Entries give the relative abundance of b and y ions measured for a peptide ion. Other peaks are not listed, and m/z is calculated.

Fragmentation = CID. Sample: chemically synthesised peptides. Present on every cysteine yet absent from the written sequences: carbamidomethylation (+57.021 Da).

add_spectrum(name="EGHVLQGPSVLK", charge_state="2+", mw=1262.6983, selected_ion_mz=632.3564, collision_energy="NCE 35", MZ=[187.071, 260.197, 324.130, 332.674, 359.265, 361.185, 364.719, 409.711, 421.261, 423.199, 446.297, 453.227, 470.795, 502.762, 536.283, 539.324, 543.350, 559.304, 567.835, 600.372, 664.341, 721.363, 728.430, 818.416, 841.514, 905.448, 940.583, 1004.516, 1077.641, 1117.600, 1134.663], height=[1, 81, 266, 2, 17, 1, 3, 5, 2, 238, 24, 1, 7, 22, 254, 999, 132, 27, 154, 674, 296, 70, 392, 18, 919, 19, 340, 99, 3, 138, 33], label=["b2", "y2", "b3", "b6++", "y3", "b7++", "y7++", "b8++", "y8++", "b4", "y4", "b9++", "y9++", "b10++", "b5", "y10++", "y5", "b11++", "y11++", "y6", "b6", "b7", "y7", "b8", "y8", "b9", "y9", "b10", "y10", "b11", "y11"])

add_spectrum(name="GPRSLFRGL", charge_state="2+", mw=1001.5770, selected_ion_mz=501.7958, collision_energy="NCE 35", MZ=[155.081, 189.123, 303.192, 311.183, 345.224, 398.215, 407.738, 424.759, 436.248, 492.293, 511.299, 605.377, 658.367, 692.409, 814.468, 871.490], height=[5, 47, 6, 96, 42, 35, 519, 96, 999, 882, 57, 110, 232, 431, 5, 85], label=["b2", "y2", "y5++", "b3", "y3", "b4", "b7++", "y7++", "b8++", "y4", "b5", "y5", "b6", "y6", "b7", "b8"])

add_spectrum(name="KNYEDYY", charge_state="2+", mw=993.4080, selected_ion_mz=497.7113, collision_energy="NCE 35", MZ=[182.081, 243.145, 268.129, 325.643, 345.145, 406.208, 407.174, 460.171, 535.251, 589.214, 650.278, 752.277, 813.341, 866.320], height=[318, 6, 1, 1, 94, 25, 31, 41, 75, 21, 145, 16, 999, 3], label=["y1", "b2", "b4++", "b5++", "y2", "b3", "b6++", "y3", "b4", "y4", "b5", "y5", "b6", "y6"])

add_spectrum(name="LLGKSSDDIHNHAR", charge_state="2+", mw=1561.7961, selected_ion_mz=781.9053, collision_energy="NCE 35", MZ=[227.175, 246.156, 284.197, 351.195, 383.215, 412.292, 431.718, 465.251, 497.258, 499.324, 576.263, 586.356, 634.317, 640.311, 668.821, 694.849, 701.383, 725.363, 747.401, 816.410, 862.428, 929.494, 977.455, 1064.487, 1066.553, 1151.519, 1180.596, 1279.614, 1317.655, 1336.635, 1388.692], height=[4, 69, 11, 3, 155, 97, 3, 9, 407, 127, 95, 65, 640, 171, 999, 12, 480, 221, 864, 434, 794, 231, 185, 460, 363, 978, 152, 8, 101, 131, 103], label=["b2", "y2", "b3", "b7++", "y3", "b4", "y7++", "b9++", "y4", "b5", "y10++", "b6", "y5", "y11++", "y12++", "b13++", "b7", "y13++", "y6", "b8", "y7", "b9", "y8", "y9", "b10", "y10", "b11", "y11", "b12", "y12", "b13"])

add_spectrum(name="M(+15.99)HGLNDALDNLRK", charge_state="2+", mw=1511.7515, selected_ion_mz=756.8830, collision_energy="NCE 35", MZ=[285.102, 303.214, 342.123, 378.161, 415.248, 416.298, 434.703, 455.207, 492.216, 530.341, 549.238, 569.250, 586.325, 605.780, 614.836, 645.368, 683.365, 683.830, 684.277, 829.489, 868.398, 944.516, 983.425, 1058.559, 1097.468, 1171.643, 1210.552, 1228.664, 1365.723, 1366.653], height=[347, 122, 248, 25, 25, 251, 52, 220, 13, 920, 57, 140, 117, 60, 229, 250, 595, 595, 999, 742, 211, 245, 522, 428, 99, 158, 127, 859, 107, 27], label=["b2", "y2", "b3", "b7++", "y7++", "y3", "b8++", "b4", "b9++", "y4", "b10++", "b5", "y10++", "b11++", "y11++", "y5", "y12++", "b12++", "b6", "y7", "b8", "y8", "b9", "y9", "b10", "y10", "b11", "y11", "y12", "b12"])

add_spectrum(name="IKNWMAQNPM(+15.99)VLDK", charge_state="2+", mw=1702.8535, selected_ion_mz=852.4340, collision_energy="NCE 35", MZ=[242.186, 262.140, 356.229, 375.224, 474.292, 516.263, 542.274, 542.309, 621.328, 673.349, 718.380, 721.868, 731.844, 744.386, 779.381, 795.892, 832.423, 872.445, 960.482, 986.488, 1031.519, 1083.540, 1162.559, 1230.576, 1329.644, 1348.639, 1442.728, 1462.682, 1557.755], height=[38, 73, 145, 223, 152, 7, 131, 131, 52, 366, 751, 131, 51, 285, 313, 544, 645, 273, 319, 562, 999, 27, 687, 134, 281, 348, 229, 549, 134], label=["b2", "y2", "b3", "y3", "y4", "y9++", "b9++", "b4", "y5", "b5", "y6", "b12++", "y12++", "b6", "b13++", "y13++", "y7", "b7", "y8", "b8", "y9", "b9", "y10", "b10", "b11", "y11", "b12", "y12", "b13"])

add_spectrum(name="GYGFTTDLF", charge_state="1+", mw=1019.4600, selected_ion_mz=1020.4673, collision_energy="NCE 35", MZ=[394.197, 425.182, 495.245, 526.230, 596.293, 627.277, 742.304, 743.361, 800.383, 855.388, 963.446], height=[1, 13, 13, 53, 54, 36, 176, 37, 54, 999, 1], label=["y3", "b4", "y4", "b5", "y5", "b6", "b7", "y6", "y7", "b8", "y8"])

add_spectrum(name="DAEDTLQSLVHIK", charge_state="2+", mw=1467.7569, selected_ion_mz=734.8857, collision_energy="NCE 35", MZ=[260.197, 316.114, 397.256, 431.141, 469.295, 496.324, 519.819, 532.189, 577.332, 605.291, 609.408, 641.854, 645.273, 677.372, 696.440, 773.331, 824.499, 860.363, 937.583, 973.447, 1038.631, 1072.516, 1153.658, 1209.575, 1282.700, 1322.659], height=[104, 117, 510, 130, 100, 533, 131, 223, 319, 296, 381, 478, 380, 528, 999, 188, 759, 305, 494, 155, 350, 193, 226, 345, 31, 426], label=["y2", "b3", "y3", "b4", "y8++", "y4", "y9++", "b5", "y10++", "b11++", "y5", "y11++", "b6", "y12++", "y6", "b7", "y7", "b8", "y8", "b9", "y9", "b10", "y10", "b11", "y11", "b12"])

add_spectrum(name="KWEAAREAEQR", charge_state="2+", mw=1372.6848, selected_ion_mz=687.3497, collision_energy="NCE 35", MZ=[303.178, 315.182, 371.703, 430.223, 432.220, 436.225, 444.224, 465.741, 503.257, 515.261, 530.263, 536.265, 586.298, 623.302, 632.300, 742.399, 788.401, 859.438, 871.442, 930.475, 942.479, 1059.518, 1071.522, 1199.580], height=[894, 48, 11, 12, 23, 19, 42, 325, 274, 26, 140, 23, 26, 143, 157, 130, 40, 9, 238, 39, 17, 14, 999, 191], label=["y2", "b2", "b6++", "y7++", "y3", "b7++", "b3", "y8++", "y4", "b4", "y9++", "b9++", "b5", "y10++", "y5", "b6", "y6", "y7", "b7", "y8", "b8", "y9", "b9", "b10"])

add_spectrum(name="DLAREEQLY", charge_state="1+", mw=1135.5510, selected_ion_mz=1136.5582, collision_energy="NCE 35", MZ=[423.224, 456.257, 552.266, 585.299, 681.309, 714.342, 837.410, 842.400, 908.447, 955.484, 1021.531], height=[3, 27, 2, 28, 2, 152, 23, 73, 55, 123, 999], label=["y3", "b4", "y4", "b5", "y5", "b6", "y6", "b7", "y7", "b8", "y8"])

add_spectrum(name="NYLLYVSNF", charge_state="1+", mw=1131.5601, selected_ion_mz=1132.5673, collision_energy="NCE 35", MZ=[367.161, 391.198, 466.230, 504.282, 629.293, 667.345, 742.377, 766.413, 853.445, 855.461, 967.488, 1018.524], height=[30, 180, 18, 162, 215, 421, 115, 999, 303, 100, 290, 17], label=["y3", "b3", "y4", "b4", "y5", "b5", "y6", "b6", "b7", "y7", "b8", "y8"])

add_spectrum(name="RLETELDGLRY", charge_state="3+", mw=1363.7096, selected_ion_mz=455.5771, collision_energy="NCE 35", MZ=[182.081, 200.121, 226.137, 254.648, 270.192, 312.161, 315.166, 338.182, 368.703, 371.708, 399.235, 429.222, 433.224, 451.266, 483.748, 500.283, 508.288, 514.275, 548.269, 592.325, 623.315, 629.325, 736.399, 742.409, 857.436, 914.458, 966.489], height=[303, 43, 15, 34, 59, 214, 106, 186, 334, 451, 180, 491, 106, 32, 24, 92, 537, 118, 13, 682, 611, 999, 93, 102, 13, 17, 1], label=["y1", "b3++", "y3++", "y4++", "b2", "y5++", "b5++", "y2", "y6++", "b6++", "b3", "b7++", "y7++", "y3", "y8++", "b4", "y4", "b9++", "y9++", "b10++", "y5", "b5", "y6", "b6", "b7", "b8", "y8"])

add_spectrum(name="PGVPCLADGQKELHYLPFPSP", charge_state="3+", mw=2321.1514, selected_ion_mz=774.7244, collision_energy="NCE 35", MZ=[254.150, 300.155, 351.203, 447.224, 479.245, 511.233, 544.277, 562.282, 600.308, 624.317, 626.803, 657.361, 664.356, 683.345, 695.354, 728.385, 751.875, 756.896, 810.381, 814.409, 820.424, 833.406, 849.928, 867.403, 889.948, 906.470, 938.475, 957.483, 986.485, 995.461, 1035.012, 1060.535, 1070.567, 1113.057, 1123.556, 1199.609, 1252.599, 1327.704, 1502.742, 1512.785, 1698.849], height=[46, 151, 13, 41, 17, 41, 130, 24, 38, 125, 75, 174, 65, 86, 105, 100, 154, 999, 78, 30, 38, 168, 59, 32, 637, 80, 117, 75, 29, 44, 506, 118, 33, 57, 79, 15, 3, 9, 1, 2, 3], label=["b3", "y3", "b4", "y4", "y8++", "b5", "y5", "b11++", "y10++", "b6", "b12++", "y6", "y11++", "b13++", "b7", "y12++", "b14++", "y13++", "b8", "y14++", "y7", "b15++", "y15++", "b9", "b16++", "y16++", "b17++", "y8", "y17++", "b10", "y18++", "b19++", "y9", "y20++", "b11", "y10", "b12", "y11", "b14", "y13", "y15"])

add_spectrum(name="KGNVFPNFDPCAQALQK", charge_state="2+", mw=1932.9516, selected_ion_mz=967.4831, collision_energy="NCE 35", MZ=[275.171, 300.167, 388.255, 399.235, 458.239, 459.293, 510.251, 546.303, 587.351, 589.287, 638.793, 643.356, 646.309, 658.388, 674.311, 694.835, 738.340, 757.399, 768.369, 773.859, 817.903, 818.419, 830.401, 874.925, 894.430, 903.436, 904.468, 915.472, 1019.495, 1030.499, 1116.547, 1177.567, 1276.578, 1291.610, 1347.615, 1388.663, 1475.674, 1535.731, 1546.711, 1634.800, 1659.795, 1748.842, 1787.853, 1805.864], height=[5, 6, 28, 30, 8, 37, 5, 192, 24, 7, 9, 22, 9, 35, 14, 37, 29, 33, 33, 106, 17, 13, 33, 25, 54, 120, 135, 999, 829, 87, 6, 48, 25, 24, 38, 560, 53, 106, 50, 16, 101, 3, 18, 9], label=["y2", "b3", "y3", "b4", "y8++", "y4", "b9++", "b5", "y5", "y10++", "b11++", "b6", "y11++", "y6", "b12++", "y12++", "b13++", "b7", "y13++", "b14++", "y14++", "y7", "b15++", "y15++", "b16++", "y16++", "b8", "y8", "b9", "y9", "b10", "y10", "b11", "y11", "b12", "y12", "b13", "y13", "b14", "y14", "b15", "y15", "b16", "y16"])